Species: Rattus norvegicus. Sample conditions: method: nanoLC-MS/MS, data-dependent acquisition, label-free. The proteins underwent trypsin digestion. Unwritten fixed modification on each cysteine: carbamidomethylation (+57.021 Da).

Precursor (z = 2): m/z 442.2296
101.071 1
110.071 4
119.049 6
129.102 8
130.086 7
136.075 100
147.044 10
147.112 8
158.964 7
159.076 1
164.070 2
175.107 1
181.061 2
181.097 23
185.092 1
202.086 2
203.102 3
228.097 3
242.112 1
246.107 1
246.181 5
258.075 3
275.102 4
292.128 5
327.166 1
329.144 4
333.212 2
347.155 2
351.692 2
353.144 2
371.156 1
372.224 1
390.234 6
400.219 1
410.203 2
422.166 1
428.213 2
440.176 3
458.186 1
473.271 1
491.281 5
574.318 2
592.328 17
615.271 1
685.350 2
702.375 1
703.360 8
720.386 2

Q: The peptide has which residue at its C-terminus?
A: K = lysine.

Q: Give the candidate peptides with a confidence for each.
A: YQTTGSVK
Confidence: 99%

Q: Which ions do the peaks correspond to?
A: immonium Y = 136.08, y(6) = 592.33, y(1) = 147.11, y(7)-NH3 = 703.36, y(1)-H2O = 129.10, y(1)-NH3 = 130.09, y(4) = 390.23, y(2) = 246.18, y(5) = 491.28, b(2) = 292.13, b(2)-NH3 = 275.10, internal-TGS-H2O = 228.10, internal-TT = 203.10, y(3) = 333.21, internal-TTGS = 347.16, y(7) = 720.39, y(7)-H2O^2 = 351.69, y(6)-H2O = 574.32, internal-TGS = 246.11, internal-TT-H2O = 185.09, internal-TT-CO = 175.11, immonium Q = 101.07, internal-TG = 159.08, y(4)-H2O = 372.22, y(5)-H2O = 473.27, y(7)-H2O = 702.38

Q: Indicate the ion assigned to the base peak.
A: m/z: 136.075 | Ion: immonium Y | Description: the immonium ion of tyrosine

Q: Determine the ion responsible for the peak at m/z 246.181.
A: The peak at m/z 246.181 is y(2): the last 2 residues (VK), charge 1+.